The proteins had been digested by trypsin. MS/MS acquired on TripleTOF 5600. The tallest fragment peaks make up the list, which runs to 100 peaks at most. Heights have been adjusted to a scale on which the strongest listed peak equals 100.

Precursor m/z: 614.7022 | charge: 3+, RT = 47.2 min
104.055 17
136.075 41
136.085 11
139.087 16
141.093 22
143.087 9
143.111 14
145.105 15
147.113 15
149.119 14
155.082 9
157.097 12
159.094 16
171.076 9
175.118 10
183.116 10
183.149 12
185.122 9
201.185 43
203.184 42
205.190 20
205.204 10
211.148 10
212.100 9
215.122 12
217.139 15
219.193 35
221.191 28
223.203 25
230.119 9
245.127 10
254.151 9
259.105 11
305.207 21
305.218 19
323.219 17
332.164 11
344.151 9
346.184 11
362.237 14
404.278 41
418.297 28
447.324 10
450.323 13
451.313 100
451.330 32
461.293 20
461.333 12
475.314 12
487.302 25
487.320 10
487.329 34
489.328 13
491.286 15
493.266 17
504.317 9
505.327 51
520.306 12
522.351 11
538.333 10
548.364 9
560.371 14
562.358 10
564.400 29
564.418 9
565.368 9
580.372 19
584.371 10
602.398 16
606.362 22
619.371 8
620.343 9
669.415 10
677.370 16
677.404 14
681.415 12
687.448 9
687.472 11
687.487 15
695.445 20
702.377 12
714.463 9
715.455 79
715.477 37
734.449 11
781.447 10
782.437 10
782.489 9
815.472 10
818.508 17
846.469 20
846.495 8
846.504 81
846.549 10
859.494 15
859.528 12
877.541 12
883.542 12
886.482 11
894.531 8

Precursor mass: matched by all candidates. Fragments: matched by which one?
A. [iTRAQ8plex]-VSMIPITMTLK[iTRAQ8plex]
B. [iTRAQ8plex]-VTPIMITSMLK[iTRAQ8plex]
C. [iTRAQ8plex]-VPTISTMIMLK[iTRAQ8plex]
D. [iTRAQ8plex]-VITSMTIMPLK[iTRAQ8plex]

Candidate B: [iTRAQ8plex]-VTPIMITSMLK[iTRAQ8plex]. The counts of b and y ions that match are 3 for A, 8 for B, 5 for C and 3 for D.

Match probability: 0.99
Assignments:
- 451.313: y_1
- 846.504: b_5
- 715.455: b_4
- 505.327: b_2
- 404.278: b_1
- 564.400: y_2
- 695.445: y_3
- 104.055: imm. M
- 818.508: a_5
- 332.164: int(SML)
- 687.472: a_4
- 487.320: b_2-H2O
- 584.371: b_3-H2O
- 782.489: y_4